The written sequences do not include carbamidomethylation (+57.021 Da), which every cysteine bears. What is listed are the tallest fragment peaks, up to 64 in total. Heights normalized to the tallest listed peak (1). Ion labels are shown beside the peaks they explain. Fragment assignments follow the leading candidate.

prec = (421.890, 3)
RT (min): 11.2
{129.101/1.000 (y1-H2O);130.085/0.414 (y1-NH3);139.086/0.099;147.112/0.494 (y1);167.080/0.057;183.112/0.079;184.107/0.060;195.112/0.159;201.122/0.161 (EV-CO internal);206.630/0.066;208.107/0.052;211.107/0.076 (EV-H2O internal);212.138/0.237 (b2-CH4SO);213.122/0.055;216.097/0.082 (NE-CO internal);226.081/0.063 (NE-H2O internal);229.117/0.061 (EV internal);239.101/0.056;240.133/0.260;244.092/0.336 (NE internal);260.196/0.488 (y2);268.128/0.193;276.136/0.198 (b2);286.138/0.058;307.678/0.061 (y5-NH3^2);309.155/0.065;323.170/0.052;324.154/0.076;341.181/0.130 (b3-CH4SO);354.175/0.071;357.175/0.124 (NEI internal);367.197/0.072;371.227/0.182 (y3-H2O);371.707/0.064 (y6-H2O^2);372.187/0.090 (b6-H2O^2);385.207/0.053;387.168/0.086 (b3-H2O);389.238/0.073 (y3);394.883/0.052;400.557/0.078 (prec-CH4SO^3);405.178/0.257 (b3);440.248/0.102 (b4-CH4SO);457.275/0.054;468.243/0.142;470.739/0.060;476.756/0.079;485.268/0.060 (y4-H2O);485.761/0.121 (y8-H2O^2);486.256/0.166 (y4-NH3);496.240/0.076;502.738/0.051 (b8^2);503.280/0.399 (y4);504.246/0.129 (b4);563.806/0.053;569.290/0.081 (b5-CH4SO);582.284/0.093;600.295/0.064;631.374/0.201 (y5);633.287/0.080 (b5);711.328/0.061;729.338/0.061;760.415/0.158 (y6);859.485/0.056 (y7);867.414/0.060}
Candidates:
  M[+15.9949]KEVEKNEIK, probability 0.99
Modified residues: oxidation on M1 | Formula: C53H94N14O19S | Calculated monoisotopic mass: 1262.6540 Da | Share of listed intensity explained: 72% | Backbone bonds with an ion: 8 of 9 | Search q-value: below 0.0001 | Precursor neutral mass: 1262.648 Da

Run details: For digestion, trypsin was used. Peptides were fragmented with HCD and the spectra were recorded on Orbitrap Fusion Lumos.